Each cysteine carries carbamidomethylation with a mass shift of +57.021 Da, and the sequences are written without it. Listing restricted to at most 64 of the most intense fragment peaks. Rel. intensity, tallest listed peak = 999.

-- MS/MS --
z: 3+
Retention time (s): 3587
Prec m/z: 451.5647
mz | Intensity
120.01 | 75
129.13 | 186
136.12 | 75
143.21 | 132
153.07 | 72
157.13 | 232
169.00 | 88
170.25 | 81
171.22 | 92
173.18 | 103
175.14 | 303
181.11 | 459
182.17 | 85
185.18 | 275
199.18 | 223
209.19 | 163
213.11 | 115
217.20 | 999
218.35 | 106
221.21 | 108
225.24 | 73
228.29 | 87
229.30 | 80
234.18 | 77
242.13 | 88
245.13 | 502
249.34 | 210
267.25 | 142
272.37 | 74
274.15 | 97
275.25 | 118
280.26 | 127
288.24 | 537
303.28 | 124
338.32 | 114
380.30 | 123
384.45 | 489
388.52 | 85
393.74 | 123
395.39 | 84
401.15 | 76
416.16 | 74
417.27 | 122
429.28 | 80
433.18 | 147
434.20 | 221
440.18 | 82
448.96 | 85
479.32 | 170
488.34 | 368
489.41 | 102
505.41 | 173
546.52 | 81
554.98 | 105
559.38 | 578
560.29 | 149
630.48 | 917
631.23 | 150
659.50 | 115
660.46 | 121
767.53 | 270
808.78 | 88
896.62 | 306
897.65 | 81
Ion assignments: y1 +R at 175.14; y2 +I at 288.24; y3 +E at 417.27; y3^2+ at 209.19; y4 +A at 488.34; y5 +A at 559.38; y5^2+ at 280.26; y6 +A at 630.48; y7 +H at 767.53; y7^2+ at 384.45; y8 +E at 896.62; y8^2+ at 448.96; y9^2+ +L at 505.41; y10^2+ +V at 554.98; b2 +DE at 245.13; b8^2+ at 433.18; y1-H2O at 157.13; a2 at 217.20; a4 at 429.28; y4 M+1 at 489.41; y5 M+1 at 560.29; y8 M+1 at 897.65
Likeliest peptide: DEVLEHAAAEIR (near certain)
Calculated monoisotopic mass: 1351.6732 Da
Bond coverage: 10 of 11
Species: Deinococcus radiodurans
Residues whose order the peaks leave open: D1-E2

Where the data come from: The sample material stems from Deinococcus radiodurans R1 = ATCC 13939 = DSM 20539. Recorded for this sample: strain: R1 (ATCC 13939); material: whole-cell lysate; genotype: wild type; treatment: 8-oxoG-modified RNA bait; medium: TGY; time: harvested at OD600 0.8; extract: RNA affinity pull-down eluate. Digestion enzyme: trypsin. The fragmentation method was HCD. MS2 resolution: low (0.5 m/z tolerance).